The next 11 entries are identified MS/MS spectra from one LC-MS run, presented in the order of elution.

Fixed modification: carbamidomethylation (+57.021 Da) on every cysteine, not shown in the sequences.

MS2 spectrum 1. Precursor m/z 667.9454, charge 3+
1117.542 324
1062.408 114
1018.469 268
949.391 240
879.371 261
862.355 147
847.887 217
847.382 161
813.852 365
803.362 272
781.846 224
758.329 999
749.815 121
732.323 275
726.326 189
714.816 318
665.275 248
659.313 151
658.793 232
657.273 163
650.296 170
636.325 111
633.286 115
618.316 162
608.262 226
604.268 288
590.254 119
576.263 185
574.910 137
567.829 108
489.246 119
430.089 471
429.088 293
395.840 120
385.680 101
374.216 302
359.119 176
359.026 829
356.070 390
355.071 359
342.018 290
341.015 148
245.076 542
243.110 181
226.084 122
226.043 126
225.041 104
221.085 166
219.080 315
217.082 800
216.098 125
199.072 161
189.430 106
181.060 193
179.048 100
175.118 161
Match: DENQSVNHQM(ox)AQDDAQR
Confidence in the match: firm, 99%
Fragment annotation: 175.118 y1; 217.082 a2; 245.076 b2; 359.119 b3; 374.216 y3; 489.246 y4; 576.263 y10-CH4SO++; 604.268 y5; 608.262 y10++; 633.286 y11-CH4SO++; 665.275 y11++; 714.816 y12++; 732.323 y6; 749.815 y13-NH3++; 758.329 y13++; 803.362 y7; 813.852 y14-NH3++; 847.382 y15-CH4SO++; 847.887 y15-CH4SO++ iso1; 879.371 y15++

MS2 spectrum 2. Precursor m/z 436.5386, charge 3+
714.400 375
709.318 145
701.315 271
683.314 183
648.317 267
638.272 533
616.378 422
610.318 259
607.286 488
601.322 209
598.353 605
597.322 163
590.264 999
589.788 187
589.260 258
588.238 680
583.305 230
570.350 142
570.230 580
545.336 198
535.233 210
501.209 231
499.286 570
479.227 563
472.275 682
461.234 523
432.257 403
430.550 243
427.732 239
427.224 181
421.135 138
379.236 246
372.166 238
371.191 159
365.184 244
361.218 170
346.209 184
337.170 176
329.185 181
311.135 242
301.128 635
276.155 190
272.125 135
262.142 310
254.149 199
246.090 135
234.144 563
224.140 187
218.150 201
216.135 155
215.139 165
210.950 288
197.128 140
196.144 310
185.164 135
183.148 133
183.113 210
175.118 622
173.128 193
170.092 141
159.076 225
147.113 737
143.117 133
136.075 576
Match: YHAESLQNMSK
Confidence in the match: firm, 99%
Fragment annotation: 136.075 immonium Y; 147.113 y1; 216.135 y2-H2O; 234.144 y2; 301.128 b2; 365.184 y3; 372.166 b3; 479.227 y4; 501.209 b4; 570.230 b5-H2O; 588.238 b5; 590.264 y5-NH3; 607.286 y5; 683.314 b6-H2O

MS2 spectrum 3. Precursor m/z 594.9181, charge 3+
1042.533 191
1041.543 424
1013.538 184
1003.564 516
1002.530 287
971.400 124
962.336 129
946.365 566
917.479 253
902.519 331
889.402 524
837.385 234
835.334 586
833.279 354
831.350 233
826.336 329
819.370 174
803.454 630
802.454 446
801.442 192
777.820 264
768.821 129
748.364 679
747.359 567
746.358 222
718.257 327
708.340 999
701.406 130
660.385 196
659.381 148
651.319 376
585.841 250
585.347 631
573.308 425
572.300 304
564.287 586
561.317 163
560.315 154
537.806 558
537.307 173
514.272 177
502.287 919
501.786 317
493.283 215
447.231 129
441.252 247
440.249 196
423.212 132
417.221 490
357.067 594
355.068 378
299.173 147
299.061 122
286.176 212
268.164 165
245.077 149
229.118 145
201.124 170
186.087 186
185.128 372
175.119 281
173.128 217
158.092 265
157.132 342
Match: IDDRDSEDEGSFNQR
Confidence in the match: firm, 99%
Fragment annotation: 158.092 y1-NH3; 175.119 y1; 201.124 a2; 229.118 b2; 417.221 y3; 564.287 y4; 651.319 y5; 708.340 y6; 768.821 y13-H2O++; 777.820 y13++; 819.370 y7-H2O; 826.336 y14-H2O++; 831.350 b7; 835.334 y14++; 837.385 y7; 946.365 b8

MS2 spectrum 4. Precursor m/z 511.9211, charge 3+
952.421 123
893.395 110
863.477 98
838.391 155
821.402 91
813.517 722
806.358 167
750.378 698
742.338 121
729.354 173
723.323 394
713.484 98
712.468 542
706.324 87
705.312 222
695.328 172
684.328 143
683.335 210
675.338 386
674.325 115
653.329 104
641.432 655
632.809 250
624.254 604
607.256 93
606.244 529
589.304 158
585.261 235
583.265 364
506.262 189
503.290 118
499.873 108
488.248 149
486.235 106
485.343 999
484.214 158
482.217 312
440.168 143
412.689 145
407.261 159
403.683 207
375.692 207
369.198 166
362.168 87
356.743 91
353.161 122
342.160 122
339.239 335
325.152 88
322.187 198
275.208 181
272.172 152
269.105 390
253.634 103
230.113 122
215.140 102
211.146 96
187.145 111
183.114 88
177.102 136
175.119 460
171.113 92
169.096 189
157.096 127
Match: APTSGGAELPFHGHR
Confidence in the match: firm, 99%
Fragment annotation: 169.096 b2; 175.119 y1; 253.634 y4++; 369.198 y3; 375.692 y6++; 488.248 y8-NH3++; 506.262 y4; 589.304 y11++; 632.809 y12++; 653.329 y5; 674.325 y13-H2O++; 683.335 y13++; 750.378 y6; 863.477 y7
Likely also present: MHGGGPSVTAGVPLKK (3+, m/z 512.61): 269.105 b2; 275.208 y2; 440.168 b5; 485.343 y4; 624.254 b7; 641.432 y6; 712.468 y7; 723.323 b8; 813.517 y8

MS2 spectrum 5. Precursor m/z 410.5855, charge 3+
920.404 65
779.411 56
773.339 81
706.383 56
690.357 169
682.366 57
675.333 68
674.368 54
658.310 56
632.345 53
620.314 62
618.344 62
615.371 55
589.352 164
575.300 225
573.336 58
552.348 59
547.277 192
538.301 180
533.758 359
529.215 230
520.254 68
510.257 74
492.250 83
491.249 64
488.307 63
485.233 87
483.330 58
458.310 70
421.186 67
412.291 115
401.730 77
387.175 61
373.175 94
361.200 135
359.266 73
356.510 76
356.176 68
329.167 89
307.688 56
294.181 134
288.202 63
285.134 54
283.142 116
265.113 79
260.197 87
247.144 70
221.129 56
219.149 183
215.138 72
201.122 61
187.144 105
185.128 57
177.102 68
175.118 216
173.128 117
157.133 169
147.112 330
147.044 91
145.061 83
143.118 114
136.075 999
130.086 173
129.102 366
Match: KLAVASATEVLK
Confidence in the match: good, 90%
Fragment annotation: 129.102 y1-H2O; 130.086 y1-NH3; 147.112 y1; 260.197 y2; 359.266 y3; 412.291 b4; 483.330 b5; 488.307 y4; 552.348 b6-H2O; 589.352 y5

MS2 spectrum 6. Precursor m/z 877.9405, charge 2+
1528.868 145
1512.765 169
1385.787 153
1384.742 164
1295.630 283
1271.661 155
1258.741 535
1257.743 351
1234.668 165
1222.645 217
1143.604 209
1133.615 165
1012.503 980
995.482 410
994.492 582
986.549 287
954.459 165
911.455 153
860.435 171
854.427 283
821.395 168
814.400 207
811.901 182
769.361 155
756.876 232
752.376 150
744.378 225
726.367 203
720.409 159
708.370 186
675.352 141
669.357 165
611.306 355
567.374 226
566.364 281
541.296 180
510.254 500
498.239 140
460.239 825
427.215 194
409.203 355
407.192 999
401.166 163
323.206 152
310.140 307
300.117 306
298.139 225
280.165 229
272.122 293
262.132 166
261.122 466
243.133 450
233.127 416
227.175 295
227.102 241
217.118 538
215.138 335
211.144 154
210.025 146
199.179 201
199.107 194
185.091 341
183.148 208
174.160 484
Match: IEYDTFGELKVPTDK
Confidence in the match: firm, 99%
Fragment annotation: 215.138 a2; 243.133 b2; 460.239 y4; 541.296 y5-H2O; 675.352 y12++; 756.876 y13++; 821.395 y14++; 986.549 y9; 1133.615 y10; 1234.668 y11; 1295.630 b11; 1512.765 y13

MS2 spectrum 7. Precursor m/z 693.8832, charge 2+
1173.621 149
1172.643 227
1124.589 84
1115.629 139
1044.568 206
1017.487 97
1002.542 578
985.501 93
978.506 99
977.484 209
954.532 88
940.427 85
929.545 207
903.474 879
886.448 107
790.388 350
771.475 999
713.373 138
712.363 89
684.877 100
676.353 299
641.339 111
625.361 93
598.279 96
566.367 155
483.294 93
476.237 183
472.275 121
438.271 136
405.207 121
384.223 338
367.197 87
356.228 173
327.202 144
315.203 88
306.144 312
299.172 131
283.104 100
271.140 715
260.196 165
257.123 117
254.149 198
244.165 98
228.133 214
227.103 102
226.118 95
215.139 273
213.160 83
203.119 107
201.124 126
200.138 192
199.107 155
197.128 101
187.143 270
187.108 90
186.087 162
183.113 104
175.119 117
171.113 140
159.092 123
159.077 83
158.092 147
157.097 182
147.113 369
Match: LTGADGTPPGFLLK
Confidence in the match: firm, 98%
Fragment annotation: 147.113 y1; 187.143 a2; 197.128 b2-H2O; 215.139 b2; 244.165 a3; 254.149 b3-H2O; 260.196 y2; 598.279 b7-H2O; 684.877 precursor-H2O++; 771.475 y7; 929.545 y9; 1044.568 y10
Likely also present: GVNLVLNSLAEEK (2+, m/z 693.38): 157.097 b2; 271.140 b3; 384.223 b4; 476.237 y4; 483.294 b5; 676.353 y6; 790.388 y7; 903.474 y8; 1002.542 y9; 1115.629 y10

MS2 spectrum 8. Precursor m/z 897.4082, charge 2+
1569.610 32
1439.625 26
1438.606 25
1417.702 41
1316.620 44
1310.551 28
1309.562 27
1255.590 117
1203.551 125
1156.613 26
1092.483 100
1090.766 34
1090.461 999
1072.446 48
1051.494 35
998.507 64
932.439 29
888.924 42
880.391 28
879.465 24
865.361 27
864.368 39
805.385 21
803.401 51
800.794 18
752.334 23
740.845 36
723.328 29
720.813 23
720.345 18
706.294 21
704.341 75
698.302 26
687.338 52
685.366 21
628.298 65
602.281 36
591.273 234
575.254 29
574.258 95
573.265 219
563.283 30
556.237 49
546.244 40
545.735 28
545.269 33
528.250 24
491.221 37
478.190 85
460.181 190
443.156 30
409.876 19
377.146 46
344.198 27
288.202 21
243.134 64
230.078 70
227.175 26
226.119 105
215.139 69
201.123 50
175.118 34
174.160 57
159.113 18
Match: ELLEDDFEVNVNDSR
Confidence in the match: good, 90%
Fragment annotation: 175.118 y1; 215.139 a2; 243.134 b2; 491.221 y4; 573.265 y5-NH3; 803.401 y7; 932.439 y8; 1309.562 y11; 1438.606 y12

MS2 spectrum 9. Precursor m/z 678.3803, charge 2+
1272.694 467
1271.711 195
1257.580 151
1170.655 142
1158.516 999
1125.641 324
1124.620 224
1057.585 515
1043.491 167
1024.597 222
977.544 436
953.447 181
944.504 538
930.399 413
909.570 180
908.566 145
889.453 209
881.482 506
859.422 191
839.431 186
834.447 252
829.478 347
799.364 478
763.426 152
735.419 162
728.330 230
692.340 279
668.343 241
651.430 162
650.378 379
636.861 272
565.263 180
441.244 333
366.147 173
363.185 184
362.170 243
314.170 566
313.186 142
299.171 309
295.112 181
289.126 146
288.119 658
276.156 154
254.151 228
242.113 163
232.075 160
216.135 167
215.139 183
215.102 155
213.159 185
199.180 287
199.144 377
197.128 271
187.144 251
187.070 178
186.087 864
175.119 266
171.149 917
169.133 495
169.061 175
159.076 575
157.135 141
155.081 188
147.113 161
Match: ANILDGVNLGELK
Confidence in the match: good, 90%
Fragment annotation: 147.113 y1; 169.061 b2-NH3; 186.087 b2; 299.171 b3; 829.478 y8; 944.504 y9; 1057.585 y10
Likely also present: VVDLMAYMASKE (2+, m/z 678.82): 199.144 b2; 276.156 y2; 314.170 b3; 363.185 y3; 565.263 y5; 728.330 y6; 799.364 y7; 930.399 y8; 1043.491 y9; 1158.516 y10; 1257.580 y11

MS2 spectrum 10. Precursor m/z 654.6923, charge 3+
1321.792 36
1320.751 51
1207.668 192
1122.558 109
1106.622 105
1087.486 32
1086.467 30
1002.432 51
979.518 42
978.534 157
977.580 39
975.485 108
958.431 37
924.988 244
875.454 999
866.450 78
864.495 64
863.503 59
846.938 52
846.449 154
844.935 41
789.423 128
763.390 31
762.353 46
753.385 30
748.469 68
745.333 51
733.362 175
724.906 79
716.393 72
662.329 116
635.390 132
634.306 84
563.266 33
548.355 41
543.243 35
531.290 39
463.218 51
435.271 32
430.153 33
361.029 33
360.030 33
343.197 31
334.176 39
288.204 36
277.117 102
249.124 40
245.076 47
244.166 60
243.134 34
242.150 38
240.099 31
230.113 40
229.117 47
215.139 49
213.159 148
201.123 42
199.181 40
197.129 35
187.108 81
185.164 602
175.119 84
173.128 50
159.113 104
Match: LVGDEQLTKDDISIFLR
Confidence in the match: good, 90%
Fragment annotation: 173.128 int IS-CO; 175.119 y1; 185.164 a2; 197.129 int LT-H2O; 201.123 int IS; 213.159 b2; 215.139 int LT; 229.117 int DI; 242.150 int QL; 245.076 int DE; 288.204 y2; 430.153 int GDEQ; 435.271 y3; 548.355 y4; 635.390 y5; 716.393 y12-NH3++; 724.906 y12++; 748.469 y6; 789.423 y13++; 846.938 y14++; 863.503 y7; 866.450 y15-H2O++; 875.454 y15++; 924.988 y16++; 978.534 y8; 1106.622 y9; 1207.668 y10; 1320.751 y11
Likely also present: TQLEELEDELQATEDAK (3+, m/z 654.64): 230.113 b2; 343.197 b3; 563.266 y5; 634.306 y6; 958.431 b8

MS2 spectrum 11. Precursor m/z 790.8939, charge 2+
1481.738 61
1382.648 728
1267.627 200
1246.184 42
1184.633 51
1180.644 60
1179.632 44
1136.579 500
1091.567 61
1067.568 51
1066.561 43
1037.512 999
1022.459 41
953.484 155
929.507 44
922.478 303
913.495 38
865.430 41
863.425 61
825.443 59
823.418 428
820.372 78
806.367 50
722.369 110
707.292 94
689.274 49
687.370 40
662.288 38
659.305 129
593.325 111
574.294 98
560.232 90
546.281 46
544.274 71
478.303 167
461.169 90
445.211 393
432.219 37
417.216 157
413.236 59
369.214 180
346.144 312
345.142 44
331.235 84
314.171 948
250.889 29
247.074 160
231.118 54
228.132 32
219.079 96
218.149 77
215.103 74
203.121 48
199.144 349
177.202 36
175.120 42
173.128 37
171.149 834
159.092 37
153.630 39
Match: VVDMVDVTEDFLAK
Confidence in the match: firm, 99%
Fragment annotation: 171.149 a2; 199.144 b2; 215.103 int VD; 218.149 y2; 219.079 int DM-CO; 247.074 int DM; 314.171 b3; 331.235 y3; 346.144 int VDM; 417.216 a4; 445.211 b4; 461.169 int DMVD; 478.303 y4; 544.274 b5; 593.325 y5; 659.305 b6; 722.369 y6; 823.418 y7; 922.478 y8; 1037.512 y9; 1136.579 y10; 1267.627 y11; 1382.648 y12

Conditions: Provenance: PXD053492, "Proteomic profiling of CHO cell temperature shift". Species sampled: Cricetulus griseus. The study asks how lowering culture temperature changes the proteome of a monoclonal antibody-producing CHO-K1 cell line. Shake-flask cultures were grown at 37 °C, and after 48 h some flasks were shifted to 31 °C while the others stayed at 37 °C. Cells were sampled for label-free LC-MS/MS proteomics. Sample conditions: strain: CHO-K1 (monoclonal antibody producing); material: cells; medium: SFM-II; treatment: temperature shift to 31 °C. Proteolytic enzyme: trypsin. Fragment spectra were generated by HCD and measured on Orbitrap Eclipse.